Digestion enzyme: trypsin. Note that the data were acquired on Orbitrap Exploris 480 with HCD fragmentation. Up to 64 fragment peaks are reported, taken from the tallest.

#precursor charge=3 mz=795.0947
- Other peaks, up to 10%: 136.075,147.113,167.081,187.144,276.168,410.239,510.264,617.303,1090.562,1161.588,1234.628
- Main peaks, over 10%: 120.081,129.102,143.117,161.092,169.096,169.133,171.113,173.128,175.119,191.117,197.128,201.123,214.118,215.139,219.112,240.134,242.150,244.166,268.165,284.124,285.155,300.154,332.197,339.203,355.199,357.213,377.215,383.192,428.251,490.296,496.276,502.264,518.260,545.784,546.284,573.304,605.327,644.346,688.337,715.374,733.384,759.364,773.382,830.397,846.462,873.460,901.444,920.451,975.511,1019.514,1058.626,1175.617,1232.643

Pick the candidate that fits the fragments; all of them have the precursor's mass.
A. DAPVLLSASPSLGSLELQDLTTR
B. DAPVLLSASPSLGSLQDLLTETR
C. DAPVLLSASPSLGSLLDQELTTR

DAPVLLSASPSLGSLELQDLTTR, candidate A. A count of matched b and y ions gives 13 for A, 8 for B and 10 for C.

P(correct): 99%
Labelled peaks: {"175.119": "y1", "268.165": "int. APV", "276.168": "y2", "284.124": "b3", "355.199": "a4", "377.215": "y3", "383.192": "b4", "490.296": "y4", "496.276": "b5", "605.327": "y5", "715.374": "y6-H2O", "733.384": "y6", "846.462": "y7", "975.511": "y8", "1175.617": "y10", "1232.643": "y11"}